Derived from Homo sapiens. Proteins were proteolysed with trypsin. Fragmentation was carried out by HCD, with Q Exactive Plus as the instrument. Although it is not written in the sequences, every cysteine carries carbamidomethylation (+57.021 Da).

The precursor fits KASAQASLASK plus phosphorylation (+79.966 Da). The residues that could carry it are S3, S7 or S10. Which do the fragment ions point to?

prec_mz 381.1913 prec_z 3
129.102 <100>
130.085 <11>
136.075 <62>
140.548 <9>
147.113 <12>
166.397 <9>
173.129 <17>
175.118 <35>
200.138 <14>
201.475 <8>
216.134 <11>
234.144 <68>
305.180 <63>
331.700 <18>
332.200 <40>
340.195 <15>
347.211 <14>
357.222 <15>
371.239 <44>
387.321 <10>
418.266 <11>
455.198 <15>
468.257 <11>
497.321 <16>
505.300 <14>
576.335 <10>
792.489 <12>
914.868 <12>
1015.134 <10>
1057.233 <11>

The peptide is KAS(ph)AQASLASK; the site is S3. S3 fits y5 at 505.300 and y6 at 576.335; the alternative, S7, fails to. The signal assigned to y2 at 234.144, y3 at 305.180 and y5 at 505.300 is compatible with S3 and not with S10.

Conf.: 0.99
Peaks accounted for:
mz,ion
129.10,y1-H2O
130.09,y1-NH3
147.11,y1
200.14,b2
216.13,y2-H2O
234.14,y2
305.18,y3
340.20,b4-H3PO4
418.27,y4
468.26,b5-H3PO4
505.30,y5
576.34,y6